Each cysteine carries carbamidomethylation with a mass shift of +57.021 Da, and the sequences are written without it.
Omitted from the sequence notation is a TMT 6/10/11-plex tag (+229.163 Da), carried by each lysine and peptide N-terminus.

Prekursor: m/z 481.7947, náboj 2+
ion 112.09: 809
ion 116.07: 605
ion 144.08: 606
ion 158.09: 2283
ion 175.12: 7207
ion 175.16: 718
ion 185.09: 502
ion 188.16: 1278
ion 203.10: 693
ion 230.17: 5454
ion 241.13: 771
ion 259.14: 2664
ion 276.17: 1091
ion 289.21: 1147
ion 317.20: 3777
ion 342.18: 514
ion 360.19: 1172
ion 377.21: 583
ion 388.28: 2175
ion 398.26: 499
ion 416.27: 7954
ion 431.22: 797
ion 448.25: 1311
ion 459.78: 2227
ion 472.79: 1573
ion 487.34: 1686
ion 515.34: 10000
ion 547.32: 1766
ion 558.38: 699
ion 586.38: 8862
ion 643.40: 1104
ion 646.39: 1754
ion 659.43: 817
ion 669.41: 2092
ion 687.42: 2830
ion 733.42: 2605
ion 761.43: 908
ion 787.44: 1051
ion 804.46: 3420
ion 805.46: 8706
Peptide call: SVVATTR
Conf.: 0.99
Formula: C38[13C]4H76N11[15N]O13; Monoisotopic mass: 961.5759 Da; Share of listed intensity explained: 75%; Protein match: Zinc finger CCCH-type antiviral protein 1 (Zc3hav1, Q3UPF5); Species: Mus musculus; Neutral mass: 961.575 Da
Peak identities:
175.12	y1+
276.17	y2+
377.21	y3+
448.25	y4+
547.32	y5+
646.39	y6+
317.20	b1+
416.27	b2+
515.34	b3+
586.38	b4+
687.42	b5+
158.09	y1-NH3+
259.14	y2-NH3+
360.19	y3-NH3+
431.22	y4-NH3+
398.26	b2-H2O+
669.41	b5-H2O+
289.21	a1+
388.28	a2+
487.34	a3+
558.38	a4+
659.43	a5+
472.79	precursor-H2O++
185.09	int TT-H2O
203.10	int TT
112.09	imm R-NH3
230.17	whole tag

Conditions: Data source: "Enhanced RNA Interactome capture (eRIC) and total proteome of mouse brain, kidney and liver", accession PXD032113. Sample origin: Mus musculus. Organ cryosections UV-crosslinked (254 nm) or not, lysed, poly(A) RNPs captured on LNA2.T beads and RNase-eluted; SP3 digestion, TMT10plex labelling, high-pH fractionation; nano-LC C18 on Orbitrap Fusion Lumos, positive DDA. Conditions of this sample: strain: C57BL/6J; genotype: wild type. Cleavage enzyme: trypsin. Note that the instrument was Orbitrap Fusion Lumos.